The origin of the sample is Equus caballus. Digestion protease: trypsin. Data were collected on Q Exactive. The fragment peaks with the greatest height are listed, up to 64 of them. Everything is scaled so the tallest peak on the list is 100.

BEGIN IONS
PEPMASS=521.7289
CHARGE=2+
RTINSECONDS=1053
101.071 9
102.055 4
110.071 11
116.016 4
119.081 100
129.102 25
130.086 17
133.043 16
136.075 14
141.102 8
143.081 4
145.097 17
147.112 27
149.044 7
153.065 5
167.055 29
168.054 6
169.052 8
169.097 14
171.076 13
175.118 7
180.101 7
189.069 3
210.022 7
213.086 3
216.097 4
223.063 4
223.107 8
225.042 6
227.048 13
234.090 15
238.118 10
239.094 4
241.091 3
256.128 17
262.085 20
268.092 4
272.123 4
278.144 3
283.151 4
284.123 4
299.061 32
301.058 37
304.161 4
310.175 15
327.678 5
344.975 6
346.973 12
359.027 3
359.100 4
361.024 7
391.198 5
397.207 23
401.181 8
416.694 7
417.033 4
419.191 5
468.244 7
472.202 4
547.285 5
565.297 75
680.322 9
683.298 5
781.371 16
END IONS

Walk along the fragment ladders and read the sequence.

The precursor has m/z 521.7289 and charge 2+, which gives a neutral mass of 1041.443 Da.

The y ladder begins at 19.018 (water plus a proton) and is read from the C-terminus:
y1 147.112: +128.094 = K
y2 310.175: +163.063 = Y
y3 397.207: +87.032 = S
y4 468.244: +71.037 = A
y5 565.297: +97.053 = P
y6 680.322: +115.025 = D
y7 781.371: +101.049 = T
MH+ exceeds the last y ion by 261.08, corresponding to possibly C(+57.02) + T, or M(+15.99) + N

Sequence with mass gaps: [gap 261.08]TDPASYK.

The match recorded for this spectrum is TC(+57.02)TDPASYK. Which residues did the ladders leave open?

The gap of 261.08 is TC(+57.02), calculated 261.078.
Total: 1041.444 Da calculated, 1041.443 Da from the precursor.

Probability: 99%
Annotated peaks: y1 = 147.112; y2 = 310.175; y3 = 397.207; y4 = 468.244; y5 = 565.297; y5(2+) = 283.151; y6 = 680.322; y7 = 781.371; b2 = 262.085; y1-H2O = 129.102; y1-NH3 = 130.086; y5-H2O = 547.285; a2 = 234.090; int. PAS-H2O = 238.118; int. PAS = 256.128; int. DPA = 284.123; int. PASY = 419.191; immonium C(cam) = 133.043; immonium Y = 136.075